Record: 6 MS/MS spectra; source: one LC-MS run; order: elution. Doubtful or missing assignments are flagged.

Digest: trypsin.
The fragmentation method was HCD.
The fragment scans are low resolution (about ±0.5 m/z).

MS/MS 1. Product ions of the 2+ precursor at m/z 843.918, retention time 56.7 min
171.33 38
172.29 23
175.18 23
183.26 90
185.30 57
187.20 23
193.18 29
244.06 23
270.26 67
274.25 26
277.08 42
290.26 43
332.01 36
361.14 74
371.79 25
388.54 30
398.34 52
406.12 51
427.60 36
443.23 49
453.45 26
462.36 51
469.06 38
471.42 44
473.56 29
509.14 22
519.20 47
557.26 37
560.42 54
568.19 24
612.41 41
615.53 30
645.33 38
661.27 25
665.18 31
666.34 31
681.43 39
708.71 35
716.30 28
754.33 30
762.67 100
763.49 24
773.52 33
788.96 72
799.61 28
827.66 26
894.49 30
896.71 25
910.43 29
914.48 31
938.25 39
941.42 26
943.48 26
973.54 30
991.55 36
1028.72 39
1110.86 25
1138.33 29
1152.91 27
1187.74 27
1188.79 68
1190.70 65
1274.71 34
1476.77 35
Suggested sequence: NKEQSADDPSVDLIR
How sure: 0.55
Could also be: none close
Neutral mass: 1685.821 Da
Ion assignments:
270.26 → y2-H2O
773.52 → b7
914.48 → y8
615.53 → y5
799.61 → y7
1187.74 → y11
175.18 → y1

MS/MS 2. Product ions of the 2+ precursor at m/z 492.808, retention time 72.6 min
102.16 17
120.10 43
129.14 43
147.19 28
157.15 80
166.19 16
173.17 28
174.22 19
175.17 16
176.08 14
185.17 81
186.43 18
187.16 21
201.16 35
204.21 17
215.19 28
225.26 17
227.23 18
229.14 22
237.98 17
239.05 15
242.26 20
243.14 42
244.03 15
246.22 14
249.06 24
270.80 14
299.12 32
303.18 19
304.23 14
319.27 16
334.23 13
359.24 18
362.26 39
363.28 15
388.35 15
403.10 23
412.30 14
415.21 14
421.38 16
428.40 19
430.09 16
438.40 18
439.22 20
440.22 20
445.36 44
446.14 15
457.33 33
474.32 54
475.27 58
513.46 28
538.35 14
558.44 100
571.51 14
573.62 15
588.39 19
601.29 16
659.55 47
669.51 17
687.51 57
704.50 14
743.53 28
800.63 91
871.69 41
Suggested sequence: LALELGQLK
How sure: 0.99
Could also be: none close
Chemical formula: C45H81N11O13
Monoisotopic mass: 983.6015 Da
Bonds covered: 7 of 8
Neutral mass: 983.601 Da
Ion assignments:
558.44 → y5
800.63 → y7
185.17 → b2
157.15 → a2
687.51 → y6
445.36 → y4
129.14 → y1-H2O
871.69 → y8
147.19 → y1
242.26 → y2-H2O
669.51 → y6-H2O
388.35 → y3

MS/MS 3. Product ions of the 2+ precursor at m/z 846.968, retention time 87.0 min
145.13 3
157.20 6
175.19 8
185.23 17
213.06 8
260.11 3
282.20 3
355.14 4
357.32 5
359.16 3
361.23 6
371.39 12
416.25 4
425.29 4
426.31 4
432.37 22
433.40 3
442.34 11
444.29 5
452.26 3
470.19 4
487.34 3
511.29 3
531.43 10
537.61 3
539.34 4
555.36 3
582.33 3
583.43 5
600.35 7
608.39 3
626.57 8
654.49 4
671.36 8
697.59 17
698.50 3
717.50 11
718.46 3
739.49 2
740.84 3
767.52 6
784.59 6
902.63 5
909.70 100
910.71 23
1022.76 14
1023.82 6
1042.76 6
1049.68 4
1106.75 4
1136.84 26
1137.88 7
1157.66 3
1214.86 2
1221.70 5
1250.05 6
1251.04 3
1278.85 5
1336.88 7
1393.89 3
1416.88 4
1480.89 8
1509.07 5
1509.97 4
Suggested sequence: none found
Neutral mass: 1691.921 Da

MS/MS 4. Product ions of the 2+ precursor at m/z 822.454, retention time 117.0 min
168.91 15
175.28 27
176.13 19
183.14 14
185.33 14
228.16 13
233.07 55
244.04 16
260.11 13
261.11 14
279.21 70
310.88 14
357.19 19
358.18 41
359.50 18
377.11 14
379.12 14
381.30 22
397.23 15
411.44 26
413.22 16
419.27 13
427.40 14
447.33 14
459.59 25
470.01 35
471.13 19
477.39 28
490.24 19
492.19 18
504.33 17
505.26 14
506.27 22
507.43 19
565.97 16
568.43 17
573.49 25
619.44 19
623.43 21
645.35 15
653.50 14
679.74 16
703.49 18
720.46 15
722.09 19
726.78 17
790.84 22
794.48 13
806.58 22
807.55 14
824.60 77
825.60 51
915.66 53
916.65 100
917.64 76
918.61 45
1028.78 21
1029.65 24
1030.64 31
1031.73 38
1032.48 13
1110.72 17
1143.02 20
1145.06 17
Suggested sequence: no confident match
Neutral mass: 1642.893 Da

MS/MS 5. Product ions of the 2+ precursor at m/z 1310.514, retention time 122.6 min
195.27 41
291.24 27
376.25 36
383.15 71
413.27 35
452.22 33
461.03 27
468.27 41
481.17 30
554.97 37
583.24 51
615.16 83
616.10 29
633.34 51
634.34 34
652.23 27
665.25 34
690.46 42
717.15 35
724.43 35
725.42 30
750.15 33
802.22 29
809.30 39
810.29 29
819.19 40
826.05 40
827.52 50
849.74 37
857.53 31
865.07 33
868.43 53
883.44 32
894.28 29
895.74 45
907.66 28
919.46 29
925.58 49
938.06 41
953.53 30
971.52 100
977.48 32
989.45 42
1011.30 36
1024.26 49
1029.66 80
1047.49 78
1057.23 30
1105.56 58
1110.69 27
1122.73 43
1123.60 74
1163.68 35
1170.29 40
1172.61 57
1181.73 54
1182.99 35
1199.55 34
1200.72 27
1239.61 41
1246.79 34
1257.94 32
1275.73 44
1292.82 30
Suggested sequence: no confident match
Neutral mass: 2619.013 Da

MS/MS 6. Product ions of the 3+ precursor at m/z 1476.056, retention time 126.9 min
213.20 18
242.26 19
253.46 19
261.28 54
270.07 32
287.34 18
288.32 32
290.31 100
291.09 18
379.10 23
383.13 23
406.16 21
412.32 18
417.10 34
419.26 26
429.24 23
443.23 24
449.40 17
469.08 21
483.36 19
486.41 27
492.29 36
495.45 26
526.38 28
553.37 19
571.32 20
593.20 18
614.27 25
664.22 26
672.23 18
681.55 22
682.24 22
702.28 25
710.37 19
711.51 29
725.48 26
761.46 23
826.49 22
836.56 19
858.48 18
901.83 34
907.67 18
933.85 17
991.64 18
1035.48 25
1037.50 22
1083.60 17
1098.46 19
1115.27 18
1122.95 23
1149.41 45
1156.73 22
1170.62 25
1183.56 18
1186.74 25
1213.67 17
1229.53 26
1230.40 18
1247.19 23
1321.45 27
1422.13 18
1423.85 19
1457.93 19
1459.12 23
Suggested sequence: no reliable match
Neutral mass: 4425.146 Da